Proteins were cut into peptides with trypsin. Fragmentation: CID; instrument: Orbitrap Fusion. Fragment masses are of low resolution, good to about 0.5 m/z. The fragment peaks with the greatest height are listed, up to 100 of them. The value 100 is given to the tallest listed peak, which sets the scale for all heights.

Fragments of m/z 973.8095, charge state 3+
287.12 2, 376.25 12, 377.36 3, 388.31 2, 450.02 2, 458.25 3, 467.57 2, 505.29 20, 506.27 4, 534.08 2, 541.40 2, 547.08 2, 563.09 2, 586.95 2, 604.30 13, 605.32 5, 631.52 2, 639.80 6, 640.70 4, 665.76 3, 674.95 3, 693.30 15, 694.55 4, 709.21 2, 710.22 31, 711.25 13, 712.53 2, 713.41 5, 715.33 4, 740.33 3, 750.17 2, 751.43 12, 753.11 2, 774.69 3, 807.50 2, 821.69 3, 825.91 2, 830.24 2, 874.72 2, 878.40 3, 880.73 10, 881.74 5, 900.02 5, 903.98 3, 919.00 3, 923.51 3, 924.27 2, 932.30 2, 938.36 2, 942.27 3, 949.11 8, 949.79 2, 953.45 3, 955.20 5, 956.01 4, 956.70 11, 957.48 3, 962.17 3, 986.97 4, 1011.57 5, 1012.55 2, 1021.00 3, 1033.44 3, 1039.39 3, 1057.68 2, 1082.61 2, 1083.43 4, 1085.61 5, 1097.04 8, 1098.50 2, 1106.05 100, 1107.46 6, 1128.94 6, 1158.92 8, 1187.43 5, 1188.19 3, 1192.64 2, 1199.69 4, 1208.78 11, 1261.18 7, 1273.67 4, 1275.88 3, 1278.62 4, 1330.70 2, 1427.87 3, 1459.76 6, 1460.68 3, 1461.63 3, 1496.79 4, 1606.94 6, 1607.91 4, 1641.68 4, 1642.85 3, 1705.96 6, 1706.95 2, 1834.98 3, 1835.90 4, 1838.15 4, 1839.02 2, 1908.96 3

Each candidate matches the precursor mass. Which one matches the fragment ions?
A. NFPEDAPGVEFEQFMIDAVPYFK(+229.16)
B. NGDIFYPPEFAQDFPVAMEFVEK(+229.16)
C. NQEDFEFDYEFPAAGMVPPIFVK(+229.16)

Option B: NGDIFYPPEFAQDFPVAMEFVEK(+229.16). Matches (b and y ions) = 7 for A, 22 for B and 2 for C.

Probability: 0.99
Annotated peaks: 287.12 -> b3, 376.25 -> y1, 377.36 -> y1 M+1, 505.29 -> y2, 547.08 -> b5, 604.30 -> y3, 605.32 -> y3 M+1, 693.30 -> b6-NH3, 710.22 -> b6, 711.25 -> b6 M+1, 751.43 -> y4, 807.50 -> b7, 880.73 -> y5, 881.74 -> y5 M+1, 1033.44 -> b9, 1082.61 -> y7, 1106.05 -> y17²⁺, 1278.62 -> y9, 1641.68 -> b14, 1642.85 -> b14 M+1, 1908.96 -> b17